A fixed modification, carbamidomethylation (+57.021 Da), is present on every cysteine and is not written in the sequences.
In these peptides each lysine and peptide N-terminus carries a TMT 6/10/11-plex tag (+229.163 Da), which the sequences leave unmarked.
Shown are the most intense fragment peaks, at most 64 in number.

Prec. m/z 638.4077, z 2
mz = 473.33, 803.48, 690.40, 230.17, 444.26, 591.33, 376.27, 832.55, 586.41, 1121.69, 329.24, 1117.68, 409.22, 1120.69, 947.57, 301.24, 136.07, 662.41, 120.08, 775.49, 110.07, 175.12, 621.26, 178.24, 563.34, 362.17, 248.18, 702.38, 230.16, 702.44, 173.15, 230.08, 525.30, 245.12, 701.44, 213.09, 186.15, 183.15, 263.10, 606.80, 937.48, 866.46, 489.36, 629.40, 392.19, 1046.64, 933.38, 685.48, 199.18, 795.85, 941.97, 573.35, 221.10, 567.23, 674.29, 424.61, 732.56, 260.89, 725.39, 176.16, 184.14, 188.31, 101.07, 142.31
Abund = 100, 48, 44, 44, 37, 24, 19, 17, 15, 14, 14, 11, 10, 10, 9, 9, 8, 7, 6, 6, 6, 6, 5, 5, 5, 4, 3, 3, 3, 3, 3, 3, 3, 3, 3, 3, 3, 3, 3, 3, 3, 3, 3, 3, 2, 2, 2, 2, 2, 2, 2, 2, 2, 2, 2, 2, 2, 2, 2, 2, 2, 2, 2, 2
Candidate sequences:
  VDFVIPK | confident
PTMs: only the fixed ones
Calculated monoisotopic mass: 1274.8004 Da
Error: +0.3 ppm
Matched intensity: 72%
Backbone bonds with an ion: 6 of 6
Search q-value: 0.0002
Protein: Cold shock domain containing E1 (CSDE1, A0ABI7YGP8)
Location: 304-310
Species: Felis catus
Labelled peaks: Imm-F 120.08, cleaved tag 230.17, int DF 263.10, a1 301.24, b1 329.24, int DFV 362.17, y1 376.27, b2 444.26, y2 473.33, a3 563.34, y3 586.41, b3 591.33, precursor-H2O++ 629.40, a4 662.41, y4 685.48, b4 690.40, a5 775.49, b5 803.48, y5 832.55, y6 947.57

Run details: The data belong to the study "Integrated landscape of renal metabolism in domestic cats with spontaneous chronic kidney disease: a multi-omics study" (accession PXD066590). The sample is from Felis catus. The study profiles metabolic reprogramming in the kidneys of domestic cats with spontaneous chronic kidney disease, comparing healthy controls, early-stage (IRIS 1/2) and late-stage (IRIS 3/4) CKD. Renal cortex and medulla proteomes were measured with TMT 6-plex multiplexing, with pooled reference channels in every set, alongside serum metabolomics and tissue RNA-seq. Conditions of this sample: material: kidney cortex. The sample was digested using trypsin. Acquisition was done on Orbitrap Fusion Lumos.